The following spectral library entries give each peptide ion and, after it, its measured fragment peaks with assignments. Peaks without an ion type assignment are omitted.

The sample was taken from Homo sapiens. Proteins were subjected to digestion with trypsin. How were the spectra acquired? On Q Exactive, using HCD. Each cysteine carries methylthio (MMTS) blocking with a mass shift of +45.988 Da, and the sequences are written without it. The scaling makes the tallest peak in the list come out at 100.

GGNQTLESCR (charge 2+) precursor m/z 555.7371
> 84.045: 19.8 imm(E-H2O)
> 86.097: 35.0 imm(L/I)
> 87.055: 42.4 a(2)
> 101.071: 15.1 imm(Q)
> 102.055: 14.5 imm(E)
> 112.087: 6.4 imm(R-NH3)
> 115.050: 27.7 b(2)
> 158.092: 13.5 y(1)-NH3
> 175.119: 63.1 y(1)
> 211.083: 4.2 b(3)-H2O
> 212.065: 3.5 b(3)-NH3
> 229.092: 18.8 b(3)
> 324.114: 4.6 y(2)
> 340.126: 4.7 b(4)-NH3
> 394.120: 4.5 y(3)-NH3
> 411.146: 68.1 y(3)
> 432.687: 7.1 y(7)-H2O^2+
> 522.177: 17.5 y(4)-H2O
> 540.188: 93.3 y(4)
> 653.272: 86.1 y(5)
> 736.302: 5.5 y(6)-H2O
> 754.318: 100.0 y(6)
> 864.369: 12.5 y(7)-H2O
> 865.354: 22.3 y(7)-NH3
> 882.375: 19.2 y(7)
Probability correct: 99%

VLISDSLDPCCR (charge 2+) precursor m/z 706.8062
> 173.128: 3.6 internal-IS-CO
> 175.118: 2.8 y(1)
> 185.165: 43.8 a(2)
> 199.181: 3.7 internal-LI-CO
> 201.123: 8.9 internal-IS
> 203.066: 2.7 internal-SD
> 213.159: 49.8 b(2)
> 227.175: 2.8 internal-LI
> 326.242: 2.1 b(3)
> 553.140: 6.6 y(4)-NH3
> 570.165: 100.0 y(4)
> 685.193: 9.5 y(5)
> 798.278: 6.7 y(6)
> 885.310: 16.3 y(7)
> 1000.328: 12.9 y(8)
> 1069.362: 2.6 y(9)-H2O
> 1087.369: 38.4 y(9)
> 1200.460: 17.4 y(10)
Probability correct: 99%

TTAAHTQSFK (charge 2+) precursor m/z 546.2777
> 84.081: 30.6 imm(K-NH3)
> 110.072: 100.0 imm(H)
> 120.081: 18.5 imm(F)
> 129.102: 42.9 y(1)-H2O
> 130.086: 64.4 y(1)-NH3
> 147.112: 37.4 y(1)
> 175.108: 26.3 a(2)
> 185.092: 35.4 b(2)-H2O
> 203.102: 18.4 b(2)
> 256.127: 27.9 b(3)-H2O
> 274.138: 7.1 b(3)
> 445.228: 9.0 y(8)^2+
> 495.754: 8.3 y(9)^2+
> 610.319: 19.9 y(5)
> 747.376: 29.4 y(6)
> 818.416: 9.2 y(7)
> 889.448: 27.8 y(8)
Probability correct: 99%